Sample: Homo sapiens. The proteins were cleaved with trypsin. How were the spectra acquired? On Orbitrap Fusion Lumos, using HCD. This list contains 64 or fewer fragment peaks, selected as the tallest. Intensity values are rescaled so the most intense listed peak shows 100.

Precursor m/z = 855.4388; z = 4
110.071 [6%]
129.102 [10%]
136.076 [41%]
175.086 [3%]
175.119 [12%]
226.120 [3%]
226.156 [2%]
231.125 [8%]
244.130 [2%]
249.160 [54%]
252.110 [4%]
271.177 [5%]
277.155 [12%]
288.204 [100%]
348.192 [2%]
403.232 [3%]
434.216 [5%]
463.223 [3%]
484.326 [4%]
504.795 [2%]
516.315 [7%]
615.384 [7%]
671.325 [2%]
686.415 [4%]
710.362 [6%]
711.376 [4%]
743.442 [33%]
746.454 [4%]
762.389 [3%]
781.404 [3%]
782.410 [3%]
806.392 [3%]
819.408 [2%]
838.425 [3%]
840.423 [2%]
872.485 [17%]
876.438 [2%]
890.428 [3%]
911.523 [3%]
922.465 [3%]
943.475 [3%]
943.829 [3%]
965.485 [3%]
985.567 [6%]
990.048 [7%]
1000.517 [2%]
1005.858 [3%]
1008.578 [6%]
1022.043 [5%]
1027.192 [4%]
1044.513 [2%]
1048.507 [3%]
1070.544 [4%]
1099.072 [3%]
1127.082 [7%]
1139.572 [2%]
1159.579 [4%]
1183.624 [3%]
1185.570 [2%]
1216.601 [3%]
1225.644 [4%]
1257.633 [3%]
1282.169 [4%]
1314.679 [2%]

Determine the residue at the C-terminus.
R (arginine).

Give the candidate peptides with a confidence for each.
YIADKHNM[+15.9949]LGGC[+57.0215]PKERAEISM[+15.9949]LEGAVLDIR [90%]

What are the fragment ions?
H immonium: 110.07
Y immonium: 136.08
y1: 175.12
int PK: 226.16
int DK: 244.13
a2: 249.16
int HN: 252.11
y2-NH3: 271.18
b2: 277.16
y2: 288.20
b3: 348.19
y3: 403.23
b4: 463.22
y4: 516.32
y5: 615.38
y6: 686.42
b6-H2O: 710.36
int PKERAE: 711.38
y7: 743.44
y8: 872.49
y25+++: 943.48
y9: 985.57
y18-CH4SO++: 990.05
y18++: 1022.04
b28+++: 1044.51
b10: 1159.58
b11: 1216.60

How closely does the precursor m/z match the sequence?
Against the calculated m/z of 855.4284, the error is +12.2 ppm.

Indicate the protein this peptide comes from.
Glutathione S-transferase class-mu 26 kDa isozyme (P08515, Schistosoma japonicum), residues 74 to 103.

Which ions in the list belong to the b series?
b2, b3, b4, b10, b11 and b28.

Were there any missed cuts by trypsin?
The missed-cleavage count is 3, with no cut after K5, K14 and R16.